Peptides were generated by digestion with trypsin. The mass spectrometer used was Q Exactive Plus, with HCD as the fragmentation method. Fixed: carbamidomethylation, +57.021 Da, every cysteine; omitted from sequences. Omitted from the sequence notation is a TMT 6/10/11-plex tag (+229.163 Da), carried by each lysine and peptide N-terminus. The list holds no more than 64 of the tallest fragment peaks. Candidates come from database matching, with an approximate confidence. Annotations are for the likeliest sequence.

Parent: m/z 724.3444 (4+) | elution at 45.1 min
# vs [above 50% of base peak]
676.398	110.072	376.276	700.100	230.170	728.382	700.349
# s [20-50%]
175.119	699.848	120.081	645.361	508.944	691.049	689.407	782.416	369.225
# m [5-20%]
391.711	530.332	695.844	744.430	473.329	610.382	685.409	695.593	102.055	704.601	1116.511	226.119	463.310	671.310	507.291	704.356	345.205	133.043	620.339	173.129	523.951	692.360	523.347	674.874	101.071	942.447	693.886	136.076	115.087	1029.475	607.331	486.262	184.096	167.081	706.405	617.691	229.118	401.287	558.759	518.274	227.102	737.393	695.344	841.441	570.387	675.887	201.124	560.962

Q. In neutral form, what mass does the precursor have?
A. The calculation (m/z − 1.00728) × 4 returns 2893.348 Da.

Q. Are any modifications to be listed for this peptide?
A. Yes (phosphorylation on S10).

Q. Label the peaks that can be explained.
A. {"175.119": "y1 +R", "401.287": "y3 +LL", "530.332": "y4 +E", "645.361": "y5 +D", "782.416": "y6 +H", "391.711": "y6^2+", "942.447": "y7 +C", "1029.475": "y8 +S", "1116.511": "y9 +S", "558.759": "y9^2+", "671.310": "y11^2+ +PQ", "607.331": "b3 +ETF", "507.291": "b6^2+ +LHR", "620.339": "b8^2+ +PE", "728.382": "b10-H3PO4^2+", "699.848": "parent-H3PO4^4+", "101.071": "immonium Q", "102.055": "immonium E", "110.072": "immonium H", "120.081": "immonium F", "133.043": "immonium C(cam)", "230.170": "cleaved tag", "700.100": "parent-H3PO4^4+ M+1", "700.349": "parent-H3PO4^4+ M+2"}

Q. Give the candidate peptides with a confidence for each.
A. ETFLHRPEFS(+79.97)PQSSCHDELLR (confidence 99%)

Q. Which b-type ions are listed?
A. b3, b6 and b8.

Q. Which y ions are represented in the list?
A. y1, y3, y4, y5, y6, y7, y8, y9 and y11.

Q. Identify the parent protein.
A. Zinc finger protein 318 (Znf318, Q99PP2), residues 260 to 280.